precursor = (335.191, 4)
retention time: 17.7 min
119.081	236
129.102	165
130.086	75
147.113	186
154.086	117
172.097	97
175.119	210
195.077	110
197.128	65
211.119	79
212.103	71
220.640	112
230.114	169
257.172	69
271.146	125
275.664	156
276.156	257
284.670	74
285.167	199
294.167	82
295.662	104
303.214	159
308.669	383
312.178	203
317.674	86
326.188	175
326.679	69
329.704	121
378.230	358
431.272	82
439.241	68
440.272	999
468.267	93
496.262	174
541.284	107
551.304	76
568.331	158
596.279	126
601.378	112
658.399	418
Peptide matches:
* ARGPGGSPGGLQKR: firm
Elemental formula: C55H96N22O17
Bonds covered: 9 of 13
Protein's organism: Homo sapiens
Residues the ladder does not order: A1-G3, P4-G5, G10-L11
Assignments:
y6 658.40
y7^2 378.23
y1 175.12
b3 285.17
b6 496.26
y2 303.21
y6^2 329.70
y5 601.38
a6 468.27
y3 431.27
b2-NH3 211.12
int(GPG) 212.10
a3 257.17
b5 439.24

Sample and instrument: Organism(s): Homo sapiens. Digestion enzyme: trypsin. Note that fragmentation was by HCD.